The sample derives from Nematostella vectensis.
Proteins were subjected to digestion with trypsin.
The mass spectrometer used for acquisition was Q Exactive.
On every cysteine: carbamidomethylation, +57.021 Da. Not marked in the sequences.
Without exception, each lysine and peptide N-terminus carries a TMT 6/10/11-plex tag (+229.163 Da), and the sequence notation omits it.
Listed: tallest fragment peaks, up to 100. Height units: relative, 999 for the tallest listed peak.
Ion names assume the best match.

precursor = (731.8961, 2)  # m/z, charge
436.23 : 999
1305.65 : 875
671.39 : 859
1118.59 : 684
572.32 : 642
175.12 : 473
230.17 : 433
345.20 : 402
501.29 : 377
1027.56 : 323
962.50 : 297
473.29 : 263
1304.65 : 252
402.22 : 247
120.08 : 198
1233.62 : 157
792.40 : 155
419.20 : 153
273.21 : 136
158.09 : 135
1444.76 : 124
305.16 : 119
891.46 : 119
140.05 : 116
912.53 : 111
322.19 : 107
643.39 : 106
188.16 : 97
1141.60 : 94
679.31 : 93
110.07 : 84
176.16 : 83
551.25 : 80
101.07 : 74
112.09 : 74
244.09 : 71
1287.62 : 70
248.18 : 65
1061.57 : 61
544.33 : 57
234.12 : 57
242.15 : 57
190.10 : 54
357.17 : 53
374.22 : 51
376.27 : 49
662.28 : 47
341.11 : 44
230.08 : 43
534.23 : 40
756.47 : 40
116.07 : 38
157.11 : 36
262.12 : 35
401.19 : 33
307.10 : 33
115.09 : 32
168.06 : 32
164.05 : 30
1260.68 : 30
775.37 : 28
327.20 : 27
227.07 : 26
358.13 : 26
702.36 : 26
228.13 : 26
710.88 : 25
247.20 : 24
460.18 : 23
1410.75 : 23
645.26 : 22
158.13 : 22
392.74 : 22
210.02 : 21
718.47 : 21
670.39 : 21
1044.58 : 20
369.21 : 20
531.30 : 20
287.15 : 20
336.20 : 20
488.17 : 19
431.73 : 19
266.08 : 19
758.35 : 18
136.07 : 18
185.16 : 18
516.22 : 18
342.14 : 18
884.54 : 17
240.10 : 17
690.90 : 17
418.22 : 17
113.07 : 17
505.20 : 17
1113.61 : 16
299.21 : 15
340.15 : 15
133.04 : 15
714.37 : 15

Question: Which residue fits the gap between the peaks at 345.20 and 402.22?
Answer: The gap amounts to 57.02; the matching residue is glycine (G) at residue mass 57.02.

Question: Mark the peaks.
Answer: 175.12 is y1 +R, 322.19 is y2 +F, 436.23 is y3 +N, 551.25 is y4 +D, 679.31 is y5 +Q, 792.40 is y6 +I, 891.46 is y7 +V, 962.50 is y8 +A, 1061.57 is y9 +V, 1118.59 is y10 +G, 345.20 is b1 +D, 402.22 is b2 +G, 501.29 is b3 +V, 572.32 is b4 +A, 671.39 is b5 +V, 912.53 is b7 +IQ, 1027.56 is b8 +D, 1141.60 is b9 +N, 157.11 is y1-H2O, 158.09 is y1-NH3, 305.16 is y2-NH3, 418.22 is y3-H2O, 419.20 is y3-NH3, 534.23 is y4-NH3, 662.28 is y5-NH3, 775.37 is y6-NH3, 374.22 is a2, 473.29 is a3, 544.33 is a4, 643.39 is a5, 884.54 is a7, 1113.61 is a9, 228.13 is int(GVA), 230.08 is int(DN), 234.12 is int(NF-CO), 242.15 is int(IQ), 244.09 is int(QD), 262.12 is int(NF), 327.20 is int(GVAV), 357.17 is int(IQD), 358.13 is int(QDN), 505.20 is int(QDNF), 101.07 is immonium Q, 112.09 is immonium R-NH3, 120.08 is immonium F, 230.17 is tag ion

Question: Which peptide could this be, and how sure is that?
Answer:
1) DGVAVIQDNFR: 0.99

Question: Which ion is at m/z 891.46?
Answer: At m/z 891.46: y7, corresponding to the last 7 residues (VIQDNFR), charge 1+.

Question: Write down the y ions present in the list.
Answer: y1, y2, y3, y4, y5, y6, y7, y8, y9 and y10.